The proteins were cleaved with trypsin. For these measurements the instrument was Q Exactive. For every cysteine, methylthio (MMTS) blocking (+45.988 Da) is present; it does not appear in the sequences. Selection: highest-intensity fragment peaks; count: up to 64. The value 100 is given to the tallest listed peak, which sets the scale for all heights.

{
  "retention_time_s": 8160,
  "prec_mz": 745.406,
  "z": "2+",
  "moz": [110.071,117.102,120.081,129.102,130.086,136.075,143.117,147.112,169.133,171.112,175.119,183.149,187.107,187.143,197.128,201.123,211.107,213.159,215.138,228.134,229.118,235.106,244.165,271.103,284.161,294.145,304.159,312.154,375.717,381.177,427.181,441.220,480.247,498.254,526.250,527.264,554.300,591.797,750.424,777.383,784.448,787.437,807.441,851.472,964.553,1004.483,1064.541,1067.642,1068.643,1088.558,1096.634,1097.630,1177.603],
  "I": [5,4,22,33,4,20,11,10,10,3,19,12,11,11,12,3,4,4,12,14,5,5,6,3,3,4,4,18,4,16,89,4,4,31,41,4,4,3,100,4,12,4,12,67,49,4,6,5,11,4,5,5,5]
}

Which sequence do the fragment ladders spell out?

Precursor (2+) at m/z 745.406: neutral mass 1488.797 Da.

y ladder, read from the C-terminal end, beginning with water plus a proton (19.018):
y1 175.119: +156.101 = R
y2 304.159: +129.040 = E
y3 441.220: +137.061 = H
y4 554.300: +113.080 = L/I
y6 750.424: +196.124 = a mass that would fit P + V
y7 851.472: +101.048 = T
y8 964.553: +113.081 = L/I
Mass difference, last y ion to MH+: 525.25 = residues not identified by this step

The b ladder begins at 1.007 (a proton) and is read from the N-terminus:
b(n) 312.154: +311.147 = residues not identified by this step
b(n) 427.181: +115.027 = D
b(n) 526.250: +99.069 = V

Putting the steps together: {311.147}DVLT{196.124}LHER. This is not a full sequence. Mass does not tell L from I, so L stands for either.

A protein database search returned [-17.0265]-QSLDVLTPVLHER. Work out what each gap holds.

311.147 Da is [-17.0265]-QSL, whose residues add up to 311.148.
196.124 Da is PV, whose residues add up to 196.121.
Whole peptide: calculated 1488.794 Da, measured 1488.797.

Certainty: very high, 99%
Peak labels: y(1) at 175.12; y(2) at 304.16; y(3) at 441.22; y(4) at 554.30; y(6) at 750.42; y(6)^2+ at 375.72; y(7) at 851.47; y(8) at 964.55; b(3) at 312.15; b(4) at 427.18; b(5) at 526.25; b(3)-18 at 294.15; a(3) at 284.16; a(5) at 498.25; PV-28 internal at 169.13; LT-28 internal at 187.14; PV internal at 197.13; SL internal at 201.12; VL internal at 213.16; LT internal at 215.14; LD internal at 229.12; imm(H) at 110.07